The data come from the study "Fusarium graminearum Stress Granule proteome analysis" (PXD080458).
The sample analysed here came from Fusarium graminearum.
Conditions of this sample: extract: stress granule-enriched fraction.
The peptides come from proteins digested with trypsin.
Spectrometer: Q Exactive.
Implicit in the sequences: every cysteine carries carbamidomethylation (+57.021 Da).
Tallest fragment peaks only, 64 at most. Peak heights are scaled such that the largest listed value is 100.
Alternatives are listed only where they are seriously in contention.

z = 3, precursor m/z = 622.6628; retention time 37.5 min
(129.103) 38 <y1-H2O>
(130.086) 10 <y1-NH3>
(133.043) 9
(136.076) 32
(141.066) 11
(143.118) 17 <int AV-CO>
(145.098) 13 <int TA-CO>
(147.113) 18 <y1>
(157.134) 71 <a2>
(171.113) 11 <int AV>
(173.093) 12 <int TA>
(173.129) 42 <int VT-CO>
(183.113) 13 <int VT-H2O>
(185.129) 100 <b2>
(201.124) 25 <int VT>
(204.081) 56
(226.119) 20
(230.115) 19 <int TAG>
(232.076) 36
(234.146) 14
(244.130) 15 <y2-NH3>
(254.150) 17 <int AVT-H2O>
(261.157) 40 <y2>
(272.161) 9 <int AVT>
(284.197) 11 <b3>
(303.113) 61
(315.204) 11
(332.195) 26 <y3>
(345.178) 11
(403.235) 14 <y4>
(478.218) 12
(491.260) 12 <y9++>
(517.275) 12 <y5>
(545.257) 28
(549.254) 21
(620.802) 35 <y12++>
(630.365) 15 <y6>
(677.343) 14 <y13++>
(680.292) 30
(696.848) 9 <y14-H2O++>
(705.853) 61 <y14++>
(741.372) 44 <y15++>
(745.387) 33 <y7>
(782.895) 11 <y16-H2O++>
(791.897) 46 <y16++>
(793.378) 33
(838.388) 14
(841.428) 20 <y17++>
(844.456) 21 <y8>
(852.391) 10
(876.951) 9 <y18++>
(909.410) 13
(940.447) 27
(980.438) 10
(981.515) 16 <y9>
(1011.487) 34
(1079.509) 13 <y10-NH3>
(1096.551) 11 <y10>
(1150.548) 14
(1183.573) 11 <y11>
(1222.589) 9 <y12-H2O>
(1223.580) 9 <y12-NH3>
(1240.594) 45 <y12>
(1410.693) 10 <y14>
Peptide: LAVTAGIGSDHVDLNAANK, very strong, 99%
Monoisotopic mass: 1864.9643 Da
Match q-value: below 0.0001
Precursor neutral mass: 1864.967 Da
Probable second peptide in the scan: CAAFLMADESK [z=2] - b2 232.076, y2 234.146, b3 303.113, y4 478.218, y5 549.254, y6 680.292, y7 793.378, y8 940.447, y9 1011.487